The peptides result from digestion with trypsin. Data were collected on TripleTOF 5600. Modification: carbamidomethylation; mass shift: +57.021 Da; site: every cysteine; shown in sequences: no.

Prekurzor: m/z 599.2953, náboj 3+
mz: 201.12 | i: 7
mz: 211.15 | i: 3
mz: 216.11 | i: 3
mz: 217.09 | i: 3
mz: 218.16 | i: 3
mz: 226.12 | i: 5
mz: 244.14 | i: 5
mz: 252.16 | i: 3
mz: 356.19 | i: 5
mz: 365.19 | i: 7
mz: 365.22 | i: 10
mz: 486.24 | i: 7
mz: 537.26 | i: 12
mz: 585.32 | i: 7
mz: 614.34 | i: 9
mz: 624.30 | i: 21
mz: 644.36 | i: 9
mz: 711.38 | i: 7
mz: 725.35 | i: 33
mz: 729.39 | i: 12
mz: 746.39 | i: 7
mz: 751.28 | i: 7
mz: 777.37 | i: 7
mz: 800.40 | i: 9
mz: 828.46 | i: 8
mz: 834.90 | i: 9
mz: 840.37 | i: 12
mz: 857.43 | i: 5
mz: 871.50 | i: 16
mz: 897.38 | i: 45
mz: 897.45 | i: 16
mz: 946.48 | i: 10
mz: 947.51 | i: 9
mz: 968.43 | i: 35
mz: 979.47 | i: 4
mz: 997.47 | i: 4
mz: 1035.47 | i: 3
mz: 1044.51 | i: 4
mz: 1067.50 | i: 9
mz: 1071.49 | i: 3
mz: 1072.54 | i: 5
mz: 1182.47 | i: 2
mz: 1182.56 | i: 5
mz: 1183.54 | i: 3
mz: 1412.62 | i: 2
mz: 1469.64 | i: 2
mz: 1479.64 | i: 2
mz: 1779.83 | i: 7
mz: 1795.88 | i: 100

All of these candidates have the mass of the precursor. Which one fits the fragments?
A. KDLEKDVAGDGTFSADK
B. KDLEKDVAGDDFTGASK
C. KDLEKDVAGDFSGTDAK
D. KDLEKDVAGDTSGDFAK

The peptide is KDLEKDVAGDTSGDFAK (D). Totals of matched b and y ions: 9 for A, 9 for B, 9 for C and 12 for D.

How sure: very high
Ions assigned:
- 365.22: y3 +FAK
- 537.26: y5 +GD
- 624.30: y6 +S
- 725.35: y7 +T
- 840.37: y8 +D
- 897.38: y9 +G
- 968.43: y10 +A
- 1067.50: y11 +V
- 614.34: b5
- 729.39: b6 +D
- 365.19: b6 2+
- 828.46: b7 +V
- 201.12: y2-NH3
- 226.12: b2-H2O
- 711.38: b6-H2O
- 356.19: b6-H2O 2+
- 1795.88: precursor